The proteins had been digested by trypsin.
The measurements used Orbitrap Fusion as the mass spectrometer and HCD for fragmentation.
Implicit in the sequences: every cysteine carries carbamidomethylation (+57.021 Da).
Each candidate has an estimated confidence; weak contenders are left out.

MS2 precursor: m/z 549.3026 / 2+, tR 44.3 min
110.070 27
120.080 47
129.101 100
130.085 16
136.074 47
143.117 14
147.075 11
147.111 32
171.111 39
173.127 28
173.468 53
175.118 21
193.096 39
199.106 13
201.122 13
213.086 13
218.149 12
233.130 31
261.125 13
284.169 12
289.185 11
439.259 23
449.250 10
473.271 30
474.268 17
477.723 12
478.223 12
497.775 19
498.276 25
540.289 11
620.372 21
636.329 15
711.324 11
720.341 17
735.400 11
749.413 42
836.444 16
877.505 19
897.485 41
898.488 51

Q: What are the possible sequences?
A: GYKEFLAAAK, probability 0.99

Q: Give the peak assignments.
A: 147.111 [y1], 218.149 [y2], 289.185 [y3], 620.372 [y6], 749.413 [y7], 877.505 [y8], 439.259 [y8^2+], 478.223 [b4], 129.101 [y1-H2O], 130.085 [y1-NH3], 201.122 [y2-NH3], 193.096 [a2], 540.289 [prec-H2O^2+], 120.080 [imm. F], 136.074 [imm. Y]

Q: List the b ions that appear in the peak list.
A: b4.

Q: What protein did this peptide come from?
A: Endoplasmic reticulum resident protein 27 (H4Q32_011624, A0ABQ8MJW8), residues 254 to 263; it is shared, with other genes numbering 1.

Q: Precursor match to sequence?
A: Computed m/z 549.3031, giving -1.0 ppm error.

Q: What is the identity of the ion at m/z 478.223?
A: m/z 478.223 is b4: the first 4 residues (GYKE), charge 1+.